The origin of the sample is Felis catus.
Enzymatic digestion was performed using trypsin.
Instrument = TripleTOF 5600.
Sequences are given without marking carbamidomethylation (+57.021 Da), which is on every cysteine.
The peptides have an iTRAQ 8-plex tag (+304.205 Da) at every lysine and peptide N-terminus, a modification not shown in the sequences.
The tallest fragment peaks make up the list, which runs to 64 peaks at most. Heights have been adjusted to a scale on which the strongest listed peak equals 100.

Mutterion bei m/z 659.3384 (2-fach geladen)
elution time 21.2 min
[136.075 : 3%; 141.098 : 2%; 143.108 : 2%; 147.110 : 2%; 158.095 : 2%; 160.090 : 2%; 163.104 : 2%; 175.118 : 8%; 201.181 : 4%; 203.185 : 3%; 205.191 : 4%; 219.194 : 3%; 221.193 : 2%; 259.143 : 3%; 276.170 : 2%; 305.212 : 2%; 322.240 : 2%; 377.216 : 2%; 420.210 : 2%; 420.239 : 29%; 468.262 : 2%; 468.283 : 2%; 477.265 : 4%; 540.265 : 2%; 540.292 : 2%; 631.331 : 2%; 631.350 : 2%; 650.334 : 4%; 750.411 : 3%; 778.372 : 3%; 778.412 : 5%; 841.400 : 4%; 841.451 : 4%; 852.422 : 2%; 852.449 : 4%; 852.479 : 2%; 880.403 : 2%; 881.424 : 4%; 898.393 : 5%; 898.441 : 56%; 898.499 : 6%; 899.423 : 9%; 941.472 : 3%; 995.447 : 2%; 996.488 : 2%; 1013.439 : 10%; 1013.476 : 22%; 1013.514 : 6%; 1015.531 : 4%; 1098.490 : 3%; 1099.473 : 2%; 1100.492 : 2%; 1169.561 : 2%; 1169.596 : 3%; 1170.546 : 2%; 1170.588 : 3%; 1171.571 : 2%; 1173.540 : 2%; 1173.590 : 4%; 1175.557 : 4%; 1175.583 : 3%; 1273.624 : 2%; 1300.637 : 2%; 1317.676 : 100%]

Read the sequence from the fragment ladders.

The precursor has m/z 659.3384 and charge 2+, which gives a neutral mass of 1316.662 Da.

y ions in order from the C-terminus, measured from water plus a proton (19.018):
y1 175.118: +156.100 = R
y2 276.170: +101.052 = T
y3 377.216: +101.046 = T
y? 898.441: +521.225 = a gap (residues unknown)
How far from the last y ion to MH+? 419.23 = D with the terminal +304.21

b-ion ladder, read starting at the N-terminus, from a single proton (1.007):
b1 420.239: +419.232 = D with the terminal +304.21
b2 477.265: +57.026 = G
b4 631.331: +154.066 = possibly G + P
b5 778.412: +147.081 = F
b6 941.472: +163.060 = Y
From the last b ion to the whole peptide (MH+ - H2O): 358.19 = a gap (residues unknown)

These steps get as far as DG[154.066]FYTTR, leaving the gaps open.

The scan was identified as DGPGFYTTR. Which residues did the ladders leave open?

154.066 = PG (calculated 154.074)
The whole peptide comes to 1316.667 Da, against 1316.662 measured.

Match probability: 0.99
Fragment annotation:
136.075  imm(Y)
158.095  y1-NH3
175.118  y1
259.143  y2-NH3
276.170  y2
305.212  tag ion
377.216  y3
420.239  b1
477.265  b2
631.331  b4
650.334  precursor-H2O++
750.411  a5
778.412  b5
881.424  y8-NH3
898.441  y8
941.472  b6
1317.676  precursor